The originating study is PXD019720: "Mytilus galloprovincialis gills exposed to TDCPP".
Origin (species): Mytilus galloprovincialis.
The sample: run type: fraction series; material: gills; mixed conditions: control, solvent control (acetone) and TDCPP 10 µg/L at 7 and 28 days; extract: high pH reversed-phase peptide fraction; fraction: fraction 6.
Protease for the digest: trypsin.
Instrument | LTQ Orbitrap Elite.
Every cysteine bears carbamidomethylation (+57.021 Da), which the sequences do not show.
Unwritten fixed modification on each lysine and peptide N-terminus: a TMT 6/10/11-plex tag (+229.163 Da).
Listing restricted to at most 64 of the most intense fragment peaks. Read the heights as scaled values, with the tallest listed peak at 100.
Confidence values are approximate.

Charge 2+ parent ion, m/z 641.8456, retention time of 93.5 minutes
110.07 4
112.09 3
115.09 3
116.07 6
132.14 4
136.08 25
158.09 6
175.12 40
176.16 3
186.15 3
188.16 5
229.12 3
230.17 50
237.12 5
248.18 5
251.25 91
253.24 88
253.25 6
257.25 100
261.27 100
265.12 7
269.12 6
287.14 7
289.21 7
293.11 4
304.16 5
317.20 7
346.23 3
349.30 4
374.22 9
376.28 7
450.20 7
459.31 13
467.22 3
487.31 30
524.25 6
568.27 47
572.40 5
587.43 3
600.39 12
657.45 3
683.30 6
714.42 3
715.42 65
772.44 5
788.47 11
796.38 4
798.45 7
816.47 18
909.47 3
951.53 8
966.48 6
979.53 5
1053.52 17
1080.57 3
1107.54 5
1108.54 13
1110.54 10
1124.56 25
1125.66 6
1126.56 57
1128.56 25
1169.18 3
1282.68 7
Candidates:
1. SGLIDTYER [99%]
Mods: only the fixed ones
Chemical formula: C53[13C]4H92N13[15N]O19
Precursor mass error: -0.1 ppm
Share of listed intensity explained: 40%
Bonds covered: 8 of 8
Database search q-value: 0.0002
Source protein: Mitochondria-eating protein (MGAL_10B062351, A0A8B6E895)
Precursor neutral mass: 1281.677 Da
Ion assignments:
110.07 4 none
112.09 3 R-NH3 immonium
115.09 3 none
116.07 6 none
132.14 4 none
136.08 25 Y immonium
158.09 6 y1-NH3
175.12 40 y1
176.16 3 none
186.15 3 none
188.16 5 none
229.12 3 none
230.17 50 cleaved tag
237.12 5 none
248.18 5 none
251.25 91 none
253.24 88 none
253.25 6 none
257.25 100 none
261.27 100 none
265.12 7 none
269.12 6 none
287.14 7 y2-NH3
289.21 7 a1
293.11 4 none
304.16 5 y2
317.20 7 b1
346.23 3 a2
349.30 4 none
374.22 9 b2
376.28 7 none
450.20 7 y3-NH3
459.31 13 a3
467.22 3 y3
487.31 30 b3
524.25 6 none
568.27 47 y4
572.40 5 a4
587.43 3 none
600.39 12 b4
657.45 3 none
683.30 6 y5
714.42 3 none
715.42 65 b5
772.44 5 none
788.47 11 a6
796.38 4 y6
798.45 7 b6-H2O
816.47 18 b6
909.47 3 y7
951.53 8 a7
966.48 6 y8
979.53 5 b7
1053.52 17 none
1080.57 3 none
1107.54 5 none
1108.54 13 none
1110.54 10 none
1124.56 25 none
1125.66 6 none
1126.56 57 none
1128.56 25 none
1169.18 3 none
1282.68 7 p